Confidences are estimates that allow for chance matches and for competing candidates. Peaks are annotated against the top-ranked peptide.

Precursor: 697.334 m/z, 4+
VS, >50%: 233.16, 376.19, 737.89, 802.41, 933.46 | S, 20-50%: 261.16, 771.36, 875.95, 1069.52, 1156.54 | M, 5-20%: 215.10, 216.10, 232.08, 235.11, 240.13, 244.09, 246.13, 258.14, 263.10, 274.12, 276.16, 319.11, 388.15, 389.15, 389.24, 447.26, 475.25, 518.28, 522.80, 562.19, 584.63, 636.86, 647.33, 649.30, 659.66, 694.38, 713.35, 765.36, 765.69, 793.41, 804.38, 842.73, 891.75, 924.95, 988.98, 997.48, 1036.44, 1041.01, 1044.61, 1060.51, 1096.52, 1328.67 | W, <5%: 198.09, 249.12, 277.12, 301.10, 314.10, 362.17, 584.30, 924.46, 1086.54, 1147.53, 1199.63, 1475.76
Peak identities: 276.16 (y2), 389.24 (y3), 518.28 (y4), 647.33 (y5), 1044.61 (y8), 522.80 (y8²⁺), 636.86 (y10²⁺), 694.38 (y11²⁺), 737.89 (y12²⁺), 802.41 (y13²⁺), 875.95 (y14²⁺), 584.30 (y14³⁺), 933.46 (y15²⁺), 997.48 (y16²⁺), 1041.01 (y17²⁺), 1069.52 (y18²⁺), 713.35 (y18³⁺), 1156.54 (y19²⁺), 771.36 (y19³⁺), 804.38 (y20³⁺), 842.73 (y21³⁺), 891.75 (y22³⁺), 261.16 (b2), 376.19 (b3), 475.25 (b4), 649.30 (b5), 1036.44 (b9), 258.14 (y2-H2O), 793.41 (y13-H2O²⁺), 924.46 (y15-H2O²⁺), 924.95 (y15-NH3²⁺), 988.98 (y16-NH3²⁺), 1060.51 (y18-H2O²⁺), 1147.53 (y19-H2O²⁺), 233.16 (a2), 447.26 (a4), 198.09 (internal-SQ-H2O), 215.10 (internal-DV), 216.10 (internal-SQ), 232.08 (internal-C(pam)G), 235.11 (internal-FD-CO), 244.09 (internal-QD), 246.13 (internal-VC(pam)-CO), 249.12 (internal-FE-CO), 263.10 (internal-FD), 274.12 (internal-VC(pam)), 277.12 (internal-FE), 301.10 (internal-C(pam)GS-H2O), 319.11 (internal-C(pam)GS), 362.17 (internal-FDV), 388.15 (internal-GSQD), 389.15 (internal-DVC(pam)), 584.63 (y14³⁺ isotope)
Proposed sequence: LFDVC(pam)GSQDFESDLDRLKEEIEK, probable
PTMs: propionamide on C5 | Chemical formula: C120H188N30O44S | Theoretical neutral mass: 2785.3116 Da | Backbone bonds with an ion: 18 of 22 | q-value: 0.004 | From protein: DNA repair protein RAD50 (RAD50, Q92878) | Organism: Homo sapiens

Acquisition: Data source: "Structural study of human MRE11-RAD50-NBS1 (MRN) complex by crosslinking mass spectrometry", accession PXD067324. The analysed material came from Homo sapiens. Protein cleavage by trypsin. Data were collected on Orbitrap Exploris 480. Multiply charged fragments may be listed at their singly charged m/z, since the data were charge-deconvoluted.